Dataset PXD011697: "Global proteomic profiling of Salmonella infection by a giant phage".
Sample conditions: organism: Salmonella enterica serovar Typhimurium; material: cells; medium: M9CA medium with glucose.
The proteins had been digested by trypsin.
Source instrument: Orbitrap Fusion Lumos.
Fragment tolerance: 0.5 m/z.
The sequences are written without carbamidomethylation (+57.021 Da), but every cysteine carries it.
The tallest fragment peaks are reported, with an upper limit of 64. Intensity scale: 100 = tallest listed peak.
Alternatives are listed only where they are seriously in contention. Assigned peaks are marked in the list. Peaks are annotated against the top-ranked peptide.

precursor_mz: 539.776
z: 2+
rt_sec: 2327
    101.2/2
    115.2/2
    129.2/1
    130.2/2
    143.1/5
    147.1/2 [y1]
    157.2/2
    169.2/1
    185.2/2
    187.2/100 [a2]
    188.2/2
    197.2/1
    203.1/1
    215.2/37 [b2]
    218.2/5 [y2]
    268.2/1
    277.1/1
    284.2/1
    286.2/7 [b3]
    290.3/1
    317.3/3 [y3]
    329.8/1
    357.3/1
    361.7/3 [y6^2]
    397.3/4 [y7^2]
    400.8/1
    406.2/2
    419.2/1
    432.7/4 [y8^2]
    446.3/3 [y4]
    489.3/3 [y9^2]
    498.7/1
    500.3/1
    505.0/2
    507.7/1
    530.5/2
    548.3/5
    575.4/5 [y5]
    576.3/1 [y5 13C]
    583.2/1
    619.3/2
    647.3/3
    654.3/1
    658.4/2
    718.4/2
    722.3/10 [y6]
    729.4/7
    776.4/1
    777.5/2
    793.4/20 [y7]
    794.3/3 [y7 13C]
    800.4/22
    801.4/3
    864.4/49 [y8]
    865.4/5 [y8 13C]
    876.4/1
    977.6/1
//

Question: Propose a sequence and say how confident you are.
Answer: TLAAM[Oxidation]EEVAK
Chance of being right: 99%

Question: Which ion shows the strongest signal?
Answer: It is a2 at m/z 187.2: the first 2 residues (TL), charge 1+, minus CO.